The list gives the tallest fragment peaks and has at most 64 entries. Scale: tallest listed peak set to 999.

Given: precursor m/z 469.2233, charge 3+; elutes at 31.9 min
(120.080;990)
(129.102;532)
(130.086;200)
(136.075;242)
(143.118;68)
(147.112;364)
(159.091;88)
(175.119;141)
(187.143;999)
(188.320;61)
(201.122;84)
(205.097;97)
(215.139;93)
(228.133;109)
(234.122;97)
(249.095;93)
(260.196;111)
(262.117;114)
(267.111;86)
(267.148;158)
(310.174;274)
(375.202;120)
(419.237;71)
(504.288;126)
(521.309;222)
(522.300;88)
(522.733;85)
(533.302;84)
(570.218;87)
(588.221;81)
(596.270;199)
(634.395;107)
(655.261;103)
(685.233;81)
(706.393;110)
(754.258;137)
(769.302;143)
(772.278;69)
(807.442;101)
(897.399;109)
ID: EHSTDDSLNFIK
Probability: 0.99
Other possibilities: nothing close
Mass error: -2.9 ppm
Matched intensity: 47%
Neutral mass: 1404.648 Da
Stretches of unproven order: E1-H2, S3-D5, N9-F10
Identified fragments: imm. F (120.080), y1-H2O (129.102), y1-NH3 (130.086), y1 (147.112), b2-H2O (249.095), y2 (260.196), b2 (267.111), internal LNF (375.202), y4-NH3 (504.288), y4 (521.309), b5 (570.218), y5 (634.395), b6 (685.233), b7-H2O (754.258), b7 (772.278)

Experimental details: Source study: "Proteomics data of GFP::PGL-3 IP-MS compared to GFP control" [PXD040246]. Species sampled: Caenorhabditis elegans. Conditions of this sample: material: embryos; treatment: heat stress (26 °C); extract: GFP-Trap immunoprecipitation. Digestion: trypsin. Acquired on Orbitrap Exploris 480 with HCD.